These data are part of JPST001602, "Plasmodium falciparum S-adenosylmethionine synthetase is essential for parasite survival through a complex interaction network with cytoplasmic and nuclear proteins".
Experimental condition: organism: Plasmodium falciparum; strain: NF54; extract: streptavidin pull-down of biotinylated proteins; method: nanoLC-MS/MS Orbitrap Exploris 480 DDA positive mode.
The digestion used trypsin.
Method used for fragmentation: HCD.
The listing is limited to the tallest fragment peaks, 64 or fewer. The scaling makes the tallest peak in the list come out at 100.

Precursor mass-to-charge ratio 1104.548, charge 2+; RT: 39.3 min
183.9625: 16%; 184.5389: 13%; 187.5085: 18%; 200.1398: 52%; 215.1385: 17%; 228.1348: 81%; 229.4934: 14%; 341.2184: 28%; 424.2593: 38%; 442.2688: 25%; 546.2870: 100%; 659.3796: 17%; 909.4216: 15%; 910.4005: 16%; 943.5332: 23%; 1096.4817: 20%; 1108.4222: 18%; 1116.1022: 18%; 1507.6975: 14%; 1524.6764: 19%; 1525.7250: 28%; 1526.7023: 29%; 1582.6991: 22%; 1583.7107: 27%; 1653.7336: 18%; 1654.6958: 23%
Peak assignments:
- y5, 546.2870
- y6 +L, 659.3796
- y9 +GLN, 943.5332
- y14, 1582.6991
- y15 +A, 1653.7336
- b2 +NI, 228.1348
- b3 +I, 341.2184
- b4 +T, 442.2688
- b4-H2O, 424.2593
- a2, 200.1398
- int. IT, 215.1385
- y14 M+1, 1583.7107
Proposed peptide: NIITLAC(+57.02)GFC(+57.02)DGLNLPTNSK
Posterior probability: 90%
Also possible: none close
Modifications: carbamidomethylation on C7 and carbamidomethylation on C10
Calculated monoisotopic mass: 2207.0715 Da
Intensity explained: 63%
Bonds covered: 8 of 19
Precursor neutral mass: 2207.081 Da